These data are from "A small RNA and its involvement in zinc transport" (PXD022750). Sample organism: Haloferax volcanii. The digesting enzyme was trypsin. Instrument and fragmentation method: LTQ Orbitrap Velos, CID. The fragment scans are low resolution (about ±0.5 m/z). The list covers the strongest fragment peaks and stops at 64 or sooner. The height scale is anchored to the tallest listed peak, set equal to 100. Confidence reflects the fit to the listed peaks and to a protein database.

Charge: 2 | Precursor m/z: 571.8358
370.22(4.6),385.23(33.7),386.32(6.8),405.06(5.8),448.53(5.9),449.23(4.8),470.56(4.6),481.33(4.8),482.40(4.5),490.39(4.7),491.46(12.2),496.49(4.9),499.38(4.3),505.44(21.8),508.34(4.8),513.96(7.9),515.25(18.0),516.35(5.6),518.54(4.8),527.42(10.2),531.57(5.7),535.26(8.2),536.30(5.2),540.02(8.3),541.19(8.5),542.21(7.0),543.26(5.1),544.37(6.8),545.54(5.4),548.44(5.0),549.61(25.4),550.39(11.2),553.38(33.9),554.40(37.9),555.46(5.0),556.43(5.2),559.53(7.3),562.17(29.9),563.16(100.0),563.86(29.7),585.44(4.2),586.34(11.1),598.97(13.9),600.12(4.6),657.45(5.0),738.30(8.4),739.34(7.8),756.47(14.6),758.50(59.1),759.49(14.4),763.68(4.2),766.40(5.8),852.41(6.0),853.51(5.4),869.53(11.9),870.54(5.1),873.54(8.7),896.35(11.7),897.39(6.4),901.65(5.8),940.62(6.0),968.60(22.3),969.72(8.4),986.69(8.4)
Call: RLDGTNVLVR
Confidence: 0.99
Also possible: nothing close
Modified residues: none | Formula: C48H87N17O15 | Theoretical neutral mass: 1141.6568 Da | Share of listed intensity explained: 40% | Bond coverage: 7 of 9 | Taxon: Haloferax volcanii | Measured neutral mass: 1141.657 Da | Stretches of unproven order: G4-N6
Peak annotations:
385.23	b3+
386.32	b3+ M+1
563.16	parent-H2O++
657.45	b6+
756.47	b7+
758.50	y7+
759.49	y7+ M+1
852.41	b8-NH3+
869.53	b8+
870.54	b8+ M+1
873.54	y8+
940.62	a9+
968.60	b9+
969.72	b9+ M+1
986.69	y9+